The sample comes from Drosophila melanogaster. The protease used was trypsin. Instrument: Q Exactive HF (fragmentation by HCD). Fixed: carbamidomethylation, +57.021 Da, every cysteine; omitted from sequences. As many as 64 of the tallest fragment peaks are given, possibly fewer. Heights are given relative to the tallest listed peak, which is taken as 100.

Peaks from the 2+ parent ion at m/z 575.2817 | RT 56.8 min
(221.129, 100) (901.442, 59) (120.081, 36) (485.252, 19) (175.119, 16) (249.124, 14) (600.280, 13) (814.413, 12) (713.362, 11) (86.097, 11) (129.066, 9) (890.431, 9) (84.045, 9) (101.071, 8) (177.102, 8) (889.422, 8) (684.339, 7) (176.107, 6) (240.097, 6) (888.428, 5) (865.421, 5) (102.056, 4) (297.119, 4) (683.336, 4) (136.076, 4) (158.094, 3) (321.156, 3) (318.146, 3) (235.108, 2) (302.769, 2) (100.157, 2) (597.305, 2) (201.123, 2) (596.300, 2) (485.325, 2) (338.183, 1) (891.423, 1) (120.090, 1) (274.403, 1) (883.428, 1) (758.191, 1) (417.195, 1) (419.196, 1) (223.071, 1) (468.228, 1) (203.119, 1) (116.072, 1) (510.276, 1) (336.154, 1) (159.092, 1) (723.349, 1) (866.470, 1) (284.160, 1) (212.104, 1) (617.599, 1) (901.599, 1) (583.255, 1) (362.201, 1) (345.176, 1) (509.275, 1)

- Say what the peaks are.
  221.13 = a2; 901.44 = y7; 120.08 = F immonium; 485.25 = y3; 175.12 = y1; 249.12 = b2; 600.28 = y4; 814.41 = y6; 713.36 = y5; 86.10 = L/I immonium; 136.08 = Y immonium; 158.09 = y1-NH3; 321.16 = y2-NH3; 318.15 = b3-H2O; 235.11 = FS internal; 338.18 = y2; 883.43 = y7-H2O; 419.20 = b4-H2O; 468.23 = y3-NH3; 336.15 = b3; 583.26 = y4-NH3

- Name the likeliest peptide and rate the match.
  TFSTLDFYR
Assignment confidence: 99%

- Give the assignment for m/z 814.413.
  At m/z 814.413 the ion is y6, which denotes the last 6 residues (TLDFYR), charge 1+.

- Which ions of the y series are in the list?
  y1, y2, y3, y4, y5, y6 and y7.

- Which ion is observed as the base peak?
  mz=221.129; ion=a2; description=the first 2 residues (TF), charge 1+, minus CO

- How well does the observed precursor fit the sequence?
  Against the calculated m/z of 575.2824, the error is -1.2 ppm.